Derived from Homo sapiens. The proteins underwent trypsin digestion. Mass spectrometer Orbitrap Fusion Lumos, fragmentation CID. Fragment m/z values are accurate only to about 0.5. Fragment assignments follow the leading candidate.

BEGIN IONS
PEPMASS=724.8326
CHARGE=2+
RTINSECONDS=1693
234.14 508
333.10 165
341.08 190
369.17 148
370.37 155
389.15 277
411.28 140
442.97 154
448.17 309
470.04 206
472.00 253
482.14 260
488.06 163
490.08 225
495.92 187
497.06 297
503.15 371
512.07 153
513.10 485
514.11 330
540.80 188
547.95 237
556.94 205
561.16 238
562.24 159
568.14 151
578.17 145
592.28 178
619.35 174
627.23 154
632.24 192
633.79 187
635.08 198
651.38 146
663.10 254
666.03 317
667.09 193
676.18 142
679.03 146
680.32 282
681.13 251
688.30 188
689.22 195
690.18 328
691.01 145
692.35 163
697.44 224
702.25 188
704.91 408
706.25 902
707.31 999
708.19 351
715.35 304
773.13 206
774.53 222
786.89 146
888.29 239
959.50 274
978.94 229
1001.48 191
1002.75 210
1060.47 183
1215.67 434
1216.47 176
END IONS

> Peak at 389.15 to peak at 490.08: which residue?
Subtraction gives 100.93, which matches the residue mass of threonine (T) (101.05).

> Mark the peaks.
y2	234.14
b11	1215.67
y4	448.17
prec-H2O++	715.35
b3	389.15
y9	959.50
b8	888.29
y5	561.16
b4	490.08
b7	773.13
b9	1001.48
b6	702.25
y10	1060.47
b11 iso1	1216.47
y3	333.10
y6	676.18

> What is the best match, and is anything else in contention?
#1 M[Oxidation]IQTPDADLDVTN (confident, 99%)

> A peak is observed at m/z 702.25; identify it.
You are looking at b6 at m/z 702.25, which corresponds to the first 6 residues (MIQTPD), charge 1+.

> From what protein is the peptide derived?
Aminoacyl tRNA synthase complex-interacting multifunctional protein 2 (AIMP2, Q13155), residues 79 to 91.